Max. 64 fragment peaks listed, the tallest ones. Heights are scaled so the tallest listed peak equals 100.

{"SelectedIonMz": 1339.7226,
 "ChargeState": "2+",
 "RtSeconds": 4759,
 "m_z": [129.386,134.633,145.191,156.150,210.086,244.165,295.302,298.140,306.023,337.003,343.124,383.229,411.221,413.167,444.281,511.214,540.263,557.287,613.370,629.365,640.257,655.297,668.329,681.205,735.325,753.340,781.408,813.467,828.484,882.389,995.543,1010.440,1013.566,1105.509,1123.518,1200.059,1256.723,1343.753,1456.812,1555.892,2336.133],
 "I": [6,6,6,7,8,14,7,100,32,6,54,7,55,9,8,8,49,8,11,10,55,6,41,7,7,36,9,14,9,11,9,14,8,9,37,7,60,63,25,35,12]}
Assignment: (ac)-NADPAELEQIVLSPAFILAAESLPK
P(correct): 0.90
Modifications: acetylation on the N-terminus | Molecular formula: C122H196N28O39 | Calculated monoisotopic mass: 2677.4214 Da | Intensity explained: 74% | Cleavages seen: 12 of 24 | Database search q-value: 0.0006 | Protein's organism: Homo sapiens | Measured neutral mass: 2677.431 Da | Residues whose order the peaks leave open: N1-D3, P4-A5, V11-L12, P14-I17, L18-E21, S22-L23, P24-K25
Peak assignments: 210.086 -> b2-H2O | 244.165 -> y2 | 298.140 -> internal PAE | 343.124 -> b3 | 411.221 -> internal PAEL | 413.167 -> internal DPAE | 444.281 -> y4 | 511.214 -> b5 | 540.263 -> internal PAELE | 613.370 -> internal PAFILA | 640.257 -> b6 | 735.325 -> b7-H2O | 753.340 -> b7 | 828.484 -> y8 | 882.389 -> b8 | 1010.440 -> b9 | 1105.509 -> b10-H2O | 1123.518 -> b10 | 1256.723 -> y12 | 1343.753 -> y13 | 1555.892 -> y15

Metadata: The sample comes from Homo sapiens. Proteins were proteolysed with trypsin. Data were collected on Q Exactive HF.